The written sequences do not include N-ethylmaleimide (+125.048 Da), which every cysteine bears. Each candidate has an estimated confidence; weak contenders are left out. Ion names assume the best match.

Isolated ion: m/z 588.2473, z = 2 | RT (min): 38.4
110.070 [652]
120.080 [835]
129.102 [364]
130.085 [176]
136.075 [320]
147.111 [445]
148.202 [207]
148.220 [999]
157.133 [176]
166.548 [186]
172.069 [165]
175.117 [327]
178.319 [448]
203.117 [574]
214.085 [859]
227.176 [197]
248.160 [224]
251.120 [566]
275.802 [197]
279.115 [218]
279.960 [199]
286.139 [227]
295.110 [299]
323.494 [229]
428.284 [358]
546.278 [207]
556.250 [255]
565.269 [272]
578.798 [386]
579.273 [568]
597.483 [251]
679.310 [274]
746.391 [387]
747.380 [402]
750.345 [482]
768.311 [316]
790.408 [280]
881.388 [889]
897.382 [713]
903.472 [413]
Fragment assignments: 120.080 is F immonium | 129.102 is y1-18 | 130.085 is y1-17 | 147.111 is y1 | 248.160 is y2 | 251.120 is a2 | 279.115 is b2 | 556.250 is precursor-64^2+ | 565.269 is y5 | 679.310 is y6 | 750.345 is y7 | 897.382 is y8
Putative IDs:
1. FMM(+15.99)ANGEMTK, 55%
2. FM(+15.99)MANGEMTK, 40%
Observed mass: 1174.480 Da

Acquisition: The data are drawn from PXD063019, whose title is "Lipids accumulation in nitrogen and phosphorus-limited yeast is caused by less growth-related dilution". Organisms in this study: Yarrowia lipolytica and Rhodotorula toruloides. The sample: strain: IFO0880; material: cells; method: label-free data-dependent acquisition, Orbitrap Fusion Lumos. Proteolytic enzyme: trypsin. Frag. method: HCD.